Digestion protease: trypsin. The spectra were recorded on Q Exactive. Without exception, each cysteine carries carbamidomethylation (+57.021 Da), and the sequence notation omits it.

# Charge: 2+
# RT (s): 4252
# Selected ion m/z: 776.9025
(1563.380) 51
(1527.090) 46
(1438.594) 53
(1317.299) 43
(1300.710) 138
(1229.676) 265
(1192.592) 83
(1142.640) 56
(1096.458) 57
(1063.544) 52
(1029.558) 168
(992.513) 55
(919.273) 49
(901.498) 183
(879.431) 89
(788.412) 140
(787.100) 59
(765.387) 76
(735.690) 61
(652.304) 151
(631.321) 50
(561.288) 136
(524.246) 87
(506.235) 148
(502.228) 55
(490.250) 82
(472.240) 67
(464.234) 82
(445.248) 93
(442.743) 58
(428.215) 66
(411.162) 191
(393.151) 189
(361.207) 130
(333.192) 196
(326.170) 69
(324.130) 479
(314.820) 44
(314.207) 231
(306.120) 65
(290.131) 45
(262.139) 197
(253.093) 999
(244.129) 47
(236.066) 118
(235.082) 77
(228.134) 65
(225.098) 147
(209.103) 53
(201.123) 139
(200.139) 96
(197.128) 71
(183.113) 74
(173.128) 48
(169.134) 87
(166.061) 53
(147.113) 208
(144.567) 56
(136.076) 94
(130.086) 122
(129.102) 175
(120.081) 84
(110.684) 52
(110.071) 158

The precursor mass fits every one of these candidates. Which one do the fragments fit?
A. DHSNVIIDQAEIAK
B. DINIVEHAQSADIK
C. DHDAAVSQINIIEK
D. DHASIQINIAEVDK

DHASIQINIAEVDK (D).

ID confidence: 0.99
Assignments:
110.071,imm. H
129.102,y1-H2O+
130.086,y1-NH3+
147.113,y1+
173.128,internal SI-CO
183.113,internal SI-H2O
200.139,internal IN-CO
201.123,internal SI
209.103,internal HA
225.098,a2+
228.134,internal IN
235.082,b2-H2O+
244.129,y2-H2O+
253.093,b2+
262.139,y2+
306.120,b3-H2O+
324.130,b3+
361.207,y3+
393.151,b4-H2O+
411.162,b4+
428.215,internal NIAE
442.743,y8-NH3++
472.240,y4-H2O+
490.250,y4+
506.235,b5-H2O+
524.246,b5+
561.288,y5+
652.304,b6+
765.387,b7+
788.412,y7+
879.431,b8+
901.498,y8+
992.513,b9+
1029.558,y9+
1063.544,b10+
1142.640,y10+
1192.592,b11+
1229.676,y11+
1300.710,y12+